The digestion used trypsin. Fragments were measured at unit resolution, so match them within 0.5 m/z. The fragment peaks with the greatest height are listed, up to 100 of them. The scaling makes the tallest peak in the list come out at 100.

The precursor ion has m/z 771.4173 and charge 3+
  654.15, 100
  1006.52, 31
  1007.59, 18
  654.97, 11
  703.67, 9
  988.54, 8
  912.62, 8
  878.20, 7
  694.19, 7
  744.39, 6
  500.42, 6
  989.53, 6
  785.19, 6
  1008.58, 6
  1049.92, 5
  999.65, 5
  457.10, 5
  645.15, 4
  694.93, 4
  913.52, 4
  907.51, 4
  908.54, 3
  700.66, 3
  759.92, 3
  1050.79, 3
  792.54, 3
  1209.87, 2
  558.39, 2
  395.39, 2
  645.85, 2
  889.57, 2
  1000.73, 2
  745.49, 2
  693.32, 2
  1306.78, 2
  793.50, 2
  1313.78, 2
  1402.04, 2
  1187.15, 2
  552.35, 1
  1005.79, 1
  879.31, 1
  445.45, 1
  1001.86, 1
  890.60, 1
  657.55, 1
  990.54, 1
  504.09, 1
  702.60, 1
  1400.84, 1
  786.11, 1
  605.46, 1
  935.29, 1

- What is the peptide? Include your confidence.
  TLPM(ox)VWYVPPLSPIQNAIEK (almost certain)

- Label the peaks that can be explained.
  y8 at 912.62, y9 at 999.65, y9++ at 500.42, y11 at 1209.87, y12 at 1306.78, y12++ at 654.15, y13++ at 703.67, y14++ at 785.19, y15++ at 878.20, b5 at 558.39, b6 at 744.39, b7 at 907.51, b8 at 1006.52, b11 at 1313.78, b8-H2O at 988.54, b6 M+1 at 745.49, y8 M+1 at 913.52, b8-H2O M+1 at 989.53, y9 M+1 at 1000.73, b8 M+1 at 1007.59

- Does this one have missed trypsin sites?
  None were missed.

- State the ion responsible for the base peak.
  The peak at m/z 654.15 comes from y12++, that is, the last 12 residues (PPLSPIQNAIEK), charge 2+.

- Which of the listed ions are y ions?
  y8, y9, y11, y12, y13, y14 and y15.

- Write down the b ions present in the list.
  b5, b6, b7, b8 and b11.